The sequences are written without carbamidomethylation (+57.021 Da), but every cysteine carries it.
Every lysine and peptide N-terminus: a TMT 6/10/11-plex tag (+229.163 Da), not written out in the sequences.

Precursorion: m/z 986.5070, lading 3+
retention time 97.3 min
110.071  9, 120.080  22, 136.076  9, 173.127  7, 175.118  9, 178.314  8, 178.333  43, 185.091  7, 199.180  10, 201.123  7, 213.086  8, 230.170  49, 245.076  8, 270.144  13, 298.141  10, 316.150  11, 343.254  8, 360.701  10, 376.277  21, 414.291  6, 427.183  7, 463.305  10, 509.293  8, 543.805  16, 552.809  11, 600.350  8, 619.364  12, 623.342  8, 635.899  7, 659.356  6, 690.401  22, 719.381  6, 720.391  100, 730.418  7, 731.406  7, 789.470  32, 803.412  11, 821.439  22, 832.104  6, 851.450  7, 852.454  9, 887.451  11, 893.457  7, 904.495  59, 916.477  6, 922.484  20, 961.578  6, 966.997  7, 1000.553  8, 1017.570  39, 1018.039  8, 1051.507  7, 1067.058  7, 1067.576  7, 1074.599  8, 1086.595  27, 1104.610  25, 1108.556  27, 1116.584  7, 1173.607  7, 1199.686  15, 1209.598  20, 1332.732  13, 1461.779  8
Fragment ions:
y1 +K 376.277
y2 +S 463.305
y3 +C 623.342
y4 +P 720.391
y4²⁺ 360.701
y5 +T 821.439
y6 +T 922.484
y8 +GE 1108.556
y9 +T 1209.598
b1 +L 343.254
b3 +FE 619.364
b4 +A 690.401
b5 +V 789.470
b6 +D 904.495
b7 +L 1017.570
b8 +S 1104.610
b10 +ID 1332.732
b11 +E 1461.779
b8-H2O 1086.595
b9-H2O 1199.686
internal LS-CO 173.127
internal LS 201.123
internal DE 245.076
internal DLS-H2O 298.141
internal DLS 316.150
immonium F 120.080
intact tag 230.170
Candidate: LFEAVDLSIDESSLTGETTPCSK - secure
Molecular formula: C122[13C]8H211N27[15N]2O46S
Protein match: Calcium-transporting ATPase type 2C member 1 (ATP2C1, P98194)
Species: Homo sapiens
Order not fixed by the main ion series: F2-E3, I9-D10, S12-L14, G16-E17

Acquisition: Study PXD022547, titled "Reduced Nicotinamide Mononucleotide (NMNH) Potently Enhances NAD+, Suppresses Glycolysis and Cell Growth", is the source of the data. Origin (species): Homo sapiens. The sample: material: cultured cells. The protease here was trypsin. The fragmentation method was HCD, and the measurements were made on Orbitrap Fusion Lumos.